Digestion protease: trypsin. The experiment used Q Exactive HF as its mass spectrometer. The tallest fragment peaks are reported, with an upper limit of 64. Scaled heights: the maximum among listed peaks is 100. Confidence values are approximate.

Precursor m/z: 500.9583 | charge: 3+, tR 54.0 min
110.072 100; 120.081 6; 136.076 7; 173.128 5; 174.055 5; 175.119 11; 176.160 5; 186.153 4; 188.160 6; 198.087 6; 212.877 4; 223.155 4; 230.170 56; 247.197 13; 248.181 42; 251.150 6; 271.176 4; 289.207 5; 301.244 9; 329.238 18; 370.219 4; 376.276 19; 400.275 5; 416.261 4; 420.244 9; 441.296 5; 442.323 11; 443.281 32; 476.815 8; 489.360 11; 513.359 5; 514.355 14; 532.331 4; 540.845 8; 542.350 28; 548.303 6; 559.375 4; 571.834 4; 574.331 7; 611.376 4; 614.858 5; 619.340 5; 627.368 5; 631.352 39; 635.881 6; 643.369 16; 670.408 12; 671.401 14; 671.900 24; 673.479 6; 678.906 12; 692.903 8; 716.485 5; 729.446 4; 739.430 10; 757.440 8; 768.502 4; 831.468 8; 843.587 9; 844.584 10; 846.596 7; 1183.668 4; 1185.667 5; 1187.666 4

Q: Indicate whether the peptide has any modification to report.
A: Yes, the peptide is modified: a TMT 6/10/11-plex tag on the N-terminus.

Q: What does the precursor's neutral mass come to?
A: From (m/z − 1.00728) × 3 we get 1499.853 Da.

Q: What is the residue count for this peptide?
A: Number of residues: 14.

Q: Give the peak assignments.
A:
- y1, 175.119
- cleaved tag, 230.170
- y2-NH3, 271.176
- a1, 301.244
- b1, 329.238
- y4, 416.261
- b3, 443.281
- a4, 514.355
- b4, 542.350
- y6, 574.331
- y7, 631.352
- b5, 670.408
- a6, 729.446
- b6-H2O, 739.430
- b6, 757.440
- y9, 831.468

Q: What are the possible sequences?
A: [+229.1629]-VGGVQSLGGTGALR (confidence 0.99)

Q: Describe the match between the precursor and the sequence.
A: Theory gives m/z 500.9614; the error is then -6.1 ppm.

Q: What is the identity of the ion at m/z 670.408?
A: The ion observed at m/z 670.408 is b5. It represents the first 5 residues (VGGVQ), charge 1+.